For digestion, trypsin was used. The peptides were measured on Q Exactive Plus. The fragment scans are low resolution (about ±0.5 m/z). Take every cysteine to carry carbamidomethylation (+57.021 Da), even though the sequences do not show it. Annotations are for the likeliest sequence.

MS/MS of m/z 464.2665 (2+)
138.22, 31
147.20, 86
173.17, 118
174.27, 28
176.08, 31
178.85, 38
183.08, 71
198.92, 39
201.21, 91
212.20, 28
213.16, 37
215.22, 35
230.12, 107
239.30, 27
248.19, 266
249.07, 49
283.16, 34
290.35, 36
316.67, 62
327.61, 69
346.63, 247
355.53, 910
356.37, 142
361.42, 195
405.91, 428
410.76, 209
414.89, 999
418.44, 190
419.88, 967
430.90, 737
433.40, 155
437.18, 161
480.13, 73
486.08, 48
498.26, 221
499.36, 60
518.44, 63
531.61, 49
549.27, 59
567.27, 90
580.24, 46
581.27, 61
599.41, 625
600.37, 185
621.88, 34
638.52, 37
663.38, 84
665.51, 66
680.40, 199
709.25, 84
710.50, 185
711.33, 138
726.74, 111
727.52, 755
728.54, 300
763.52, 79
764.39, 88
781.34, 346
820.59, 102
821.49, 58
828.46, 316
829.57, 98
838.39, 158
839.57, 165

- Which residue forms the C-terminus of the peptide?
  It is lysine (K).

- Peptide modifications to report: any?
  No, there is none to report.

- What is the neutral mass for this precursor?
  The m/z less the proton mass (1.00728), all multiplied by 2, is 926.518 Da.

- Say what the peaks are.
  y_1 +K at 147.20, y_2 +T at 248.19, y_3 +I at 361.42, y_4 +H at 498.26, y_5 +T at 599.41, y_6 +Q at 727.52, y_7 +T at 828.46, y_7²⁺ at 414.89, b_2 +VT at 201.21, b_5 +QTH at 567.27, b_6 +I at 680.40, b_7 +T at 781.34, y_2-H2O at 230.12, y_5-H2O at 581.27, y_6-NH3 at 710.50, b_2-H2O at 183.08, b_5-H2O at 549.27, b_6-NH3 at 663.38, b_7-H2O at 763.52, b_7-NH3 at 764.39, a_2 at 173.17, y_4 M+1 at 499.36, y_5 M+1 at 600.37, y_6 M+1 at 728.54, y_7 M+1 at 829.57

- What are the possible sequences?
  VTQTHITK
Chance of being right: 99%
Lower-ranked matches: none

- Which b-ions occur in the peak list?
  b2, b5, b6 and b7.

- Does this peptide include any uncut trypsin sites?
  No site was missed.

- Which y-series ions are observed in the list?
  y1, y2, y3, y4, y5, y6 and y7.

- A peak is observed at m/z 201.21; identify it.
  m/z 201.21 corresponds to b_2, i.e. the first 2 residues (VT), charge 1+.